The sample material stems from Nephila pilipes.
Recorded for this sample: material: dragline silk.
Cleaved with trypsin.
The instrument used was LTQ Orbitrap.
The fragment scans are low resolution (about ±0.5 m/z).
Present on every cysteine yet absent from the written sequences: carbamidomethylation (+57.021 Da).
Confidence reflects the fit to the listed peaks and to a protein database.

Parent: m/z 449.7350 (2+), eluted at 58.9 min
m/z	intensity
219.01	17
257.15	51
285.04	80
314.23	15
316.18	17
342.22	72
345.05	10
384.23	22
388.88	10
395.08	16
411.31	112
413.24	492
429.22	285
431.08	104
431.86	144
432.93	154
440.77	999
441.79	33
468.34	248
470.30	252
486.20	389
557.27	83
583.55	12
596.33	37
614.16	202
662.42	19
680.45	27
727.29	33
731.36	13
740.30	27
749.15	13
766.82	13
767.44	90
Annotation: 316.18: y3 +PSL, 413.24: y4 +P, 470.30: y5 +G, 557.27: y6 +S, 614.16: y7 +G, 727.29: y8 +L, 285.04: b4, 342.22: b5 +G, 429.22: b6 +S, 486.20: b7 +G, 680.45: b9 +PP, 767.44: b10 +S, 596.33: y7-H2O, 411.31: b6-H2O, 468.34: b7-H2O, 257.15: a4, 440.77: precursor-H2O++
Putative IDs:
#1 GGGLGSGPPSL, 99%
Modifications: none
Chemical formula: C38H63N11O14
Mass error: -0.2 ppm
Matched intensity: 85%
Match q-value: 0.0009
Protein match: Uncharacterized protein (NPIL_72661, A0A8X6MMH5)
Protein positions: 1132-1142
Neutral mass: 897.455 Da
Residues whose order the peaks leave open: none